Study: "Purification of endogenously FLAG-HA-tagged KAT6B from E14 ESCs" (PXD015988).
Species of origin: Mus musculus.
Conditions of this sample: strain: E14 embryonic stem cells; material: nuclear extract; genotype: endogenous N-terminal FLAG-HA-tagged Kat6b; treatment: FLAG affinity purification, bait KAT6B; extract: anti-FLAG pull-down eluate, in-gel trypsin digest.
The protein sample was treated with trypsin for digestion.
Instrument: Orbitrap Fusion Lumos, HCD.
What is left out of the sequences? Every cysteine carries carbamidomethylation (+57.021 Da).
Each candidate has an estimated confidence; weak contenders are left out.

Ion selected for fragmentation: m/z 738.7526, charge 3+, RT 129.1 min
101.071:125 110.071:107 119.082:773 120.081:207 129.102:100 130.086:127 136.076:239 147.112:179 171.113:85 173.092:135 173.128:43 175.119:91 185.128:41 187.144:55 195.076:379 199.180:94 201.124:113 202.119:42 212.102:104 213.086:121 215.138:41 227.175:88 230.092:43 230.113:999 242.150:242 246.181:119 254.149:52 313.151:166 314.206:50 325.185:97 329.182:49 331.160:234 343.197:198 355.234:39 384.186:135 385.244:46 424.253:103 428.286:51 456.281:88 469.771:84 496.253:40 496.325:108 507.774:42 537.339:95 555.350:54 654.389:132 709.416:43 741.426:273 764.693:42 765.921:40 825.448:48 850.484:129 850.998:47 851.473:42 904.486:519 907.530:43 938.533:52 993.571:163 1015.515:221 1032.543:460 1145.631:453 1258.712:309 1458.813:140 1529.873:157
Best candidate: TQTALGIASLLLQYSGTHLVK
Probability correct: 99%
Calculated monoisotopic mass: 2213.2420 Da
Protein: Nucleolar pre-ribosomal-associated protein 1 (Urb1, Q571H0)
Position in protein: 1225-1245
Organism: Mus musculus
Neutral mass: 2213.236 Da
Peak annotations: y1+ (147.112), y2+ (246.181), y4+ (496.325), y6+ (654.389), y7+ (741.426), y8+ (904.486), y9+ (1032.543), y10+ (1145.631), y11+ (1258.712), y13+ (1458.813), y14+ (1529.873), y16++ (850.484), b2+ (230.113), b3+ (331.160), y1-H2O+ (129.102), y1-NH3+ (130.086), y9-NH3+ (1015.515), y9-H2O++ (507.774), b2-H2O+ (212.102), b2-NH3+ (213.086), b3-H2O+ (313.151), b4-H2O+ (384.186), b9-H2O+ (825.448), b10-H2O+ (938.533), a2+ (202.119), internal LG (171.113), internal TA (173.092), internal SL-CO (173.128), internal AL (185.128), internal LL-CO (199.180), internal SL (201.124), internal LL (227.175), internal LQ (242.150), internal SLL (314.206), internal GIAS (329.182), internal TALG (343.197), internal LLQ (355.234), internal IASL (385.244), Imm-Q (101.071), Imm-H (110.071), Imm-Y (136.076)